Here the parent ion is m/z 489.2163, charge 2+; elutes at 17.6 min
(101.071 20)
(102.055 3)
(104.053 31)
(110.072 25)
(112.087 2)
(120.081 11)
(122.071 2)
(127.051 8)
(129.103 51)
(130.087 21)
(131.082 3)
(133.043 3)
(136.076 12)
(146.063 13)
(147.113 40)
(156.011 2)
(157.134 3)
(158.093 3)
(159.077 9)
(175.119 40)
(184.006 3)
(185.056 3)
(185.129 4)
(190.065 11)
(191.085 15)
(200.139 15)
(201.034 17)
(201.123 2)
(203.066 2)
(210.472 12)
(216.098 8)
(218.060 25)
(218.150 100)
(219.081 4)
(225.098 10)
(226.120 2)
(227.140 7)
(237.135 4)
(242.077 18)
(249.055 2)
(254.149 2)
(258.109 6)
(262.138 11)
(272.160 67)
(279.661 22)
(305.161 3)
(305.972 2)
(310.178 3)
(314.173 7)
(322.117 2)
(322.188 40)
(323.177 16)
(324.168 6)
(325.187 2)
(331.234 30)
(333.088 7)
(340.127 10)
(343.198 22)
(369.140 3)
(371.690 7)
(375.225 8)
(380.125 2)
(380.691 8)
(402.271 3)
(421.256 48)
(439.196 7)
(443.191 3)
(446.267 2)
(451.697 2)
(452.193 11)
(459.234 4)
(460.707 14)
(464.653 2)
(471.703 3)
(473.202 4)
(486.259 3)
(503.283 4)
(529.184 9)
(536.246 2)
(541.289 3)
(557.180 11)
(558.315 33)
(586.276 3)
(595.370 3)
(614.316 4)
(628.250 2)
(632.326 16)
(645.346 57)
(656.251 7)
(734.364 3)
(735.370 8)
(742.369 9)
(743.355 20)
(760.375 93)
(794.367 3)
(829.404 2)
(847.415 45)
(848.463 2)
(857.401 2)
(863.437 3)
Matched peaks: 175.12 y1, 322.19 y2, 421.26 y3, 558.32 y4, 279.66 y4^2, 645.35 y5, 323.18 y5^2, 760.38 y6, 380.69 y6^2, 460.71 y7^2, 218.06 b2, 333.09 b3, 557.18 b5, 656.25 b6, 158.09 y1-17, 305.16 y2-17, 541.29 y4-17, 314.17 y5-18^2, 742.37 y6-18, 743.36 y6-17, 451.70 y7-18^2, 452.19 y7-17^2, 190.07 a2, 529.18 a5, 628.25 a6, 185.06 internal-DS-18, 203.07 internal-DS, 225.10 internal-SH, 237.14 internal-HV, 322.12 internal-DSH-18, 324.17 internal-SHV, 340.13 internal-DSH, 439.20 internal-DSHV, 110.07 imm(H), 112.09 imm(R-17), 120.08 imm(F), 133.04 imm(C(cam))
Best match: GC(+57.02)DSHVFR
Estimated confidence: firm
PTMs: carbamidomethylation on C2 | Matched intensity: 45% | Bond coverage: 7 of 7 | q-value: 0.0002 | Protein: Acetyl-coenzyme A carboxylase carboxyl transferase subunit beta (accD, Q187P6) | Residues: 37-44 | Observed mass: 976.418 Da | Stretches of unproven order: none

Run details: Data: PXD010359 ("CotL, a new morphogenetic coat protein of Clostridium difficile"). Material from Clostridioides difficile 630 was analysed. The sample: strain: 630; material: spores; extract: total spore proteins, urea 8 M. Cleavage enzyme: trypsin. Fragmentation by HCD; spectra measured on Q Exactive HF.